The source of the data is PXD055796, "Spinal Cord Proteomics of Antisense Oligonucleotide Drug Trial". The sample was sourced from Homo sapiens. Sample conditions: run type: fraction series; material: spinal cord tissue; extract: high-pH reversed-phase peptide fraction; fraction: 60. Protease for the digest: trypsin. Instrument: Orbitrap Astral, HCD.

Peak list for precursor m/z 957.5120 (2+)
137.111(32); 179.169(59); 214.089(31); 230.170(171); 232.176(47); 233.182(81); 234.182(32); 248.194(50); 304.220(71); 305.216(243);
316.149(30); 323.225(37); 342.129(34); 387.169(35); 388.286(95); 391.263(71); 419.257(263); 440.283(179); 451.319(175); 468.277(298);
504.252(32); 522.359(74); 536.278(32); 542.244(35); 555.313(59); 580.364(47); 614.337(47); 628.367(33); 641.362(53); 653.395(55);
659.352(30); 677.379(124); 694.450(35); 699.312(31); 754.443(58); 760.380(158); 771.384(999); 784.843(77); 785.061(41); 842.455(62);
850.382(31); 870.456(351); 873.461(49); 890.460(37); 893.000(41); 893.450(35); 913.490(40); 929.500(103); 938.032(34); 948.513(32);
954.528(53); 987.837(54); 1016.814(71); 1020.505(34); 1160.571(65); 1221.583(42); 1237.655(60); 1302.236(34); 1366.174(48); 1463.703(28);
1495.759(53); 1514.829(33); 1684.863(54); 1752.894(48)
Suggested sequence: [TMTpro]-NPEDLSAETMAK[TMTpro] (high)
Modified residues: a TMTpro tag on the N-terminus and a TMTpro tag on K12
Elemental formula: C69[13C]14H138N16[15N]4O28S
Error: +1.7 ppm
Explained intensity: 27%
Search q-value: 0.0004
Observed mass: 1913.009 Da
Fragment matches:
137.111(32) (?); 179.169(59) (?); 214.089(31) (?); 230.170(171) (?); 232.176(47) (?); 233.182(81) (?); 234.182(32) (?); 248.194(50) (?); 304.220(71) (?); 305.216(243) (whole tag);
316.149(30) (internal DLS); 323.225(37) (?); 342.129(34) (internal PED); 387.169(35) (?); 388.286(95) (?); 391.263(71) (a1); 419.257(263) (b1); 440.283(179) (?); 451.319(175) (y1); 468.277(298) (?);
504.252(32) (?); 522.359(74) (y2); 536.278(32) (?); 542.244(35) (internal PEDLS); 555.313(59) (?); 580.364(47) (?); 614.337(47) (?); 628.367(33) (?); 641.362(53) (?); 653.395(55) (y3);
659.352(30) (?); 677.379(124) (?); 694.450(35) (?); 699.312(31) (?); 754.443(58) (y4); 760.380(158) (b4); 771.384(999) (?); 784.843(77) (?); 785.061(41) (?); 842.455(62) (?);
850.382(31) (?); 870.456(351) (?); 873.461(49) (b5); 890.460(37) (?); 893.000(41) (?); 893.450(35) (?); 913.490(40) (?); 929.500(103) (?); 938.032(34) (?); 948.513(32) (precursor-H2O(2+));
954.528(53) (y6); 987.837(54) (?); 1016.814(71) (?); 1020.505(34) (?); 1160.571(65) (b8); 1221.583(42) (?); 1237.655(60) (?); 1302.236(34) (?); 1366.174(48) (?); 1463.703(28) (b11);
1495.759(53) (y11); 1514.829(33) (?); 1684.863(54) (?); 1752.894(48) (?)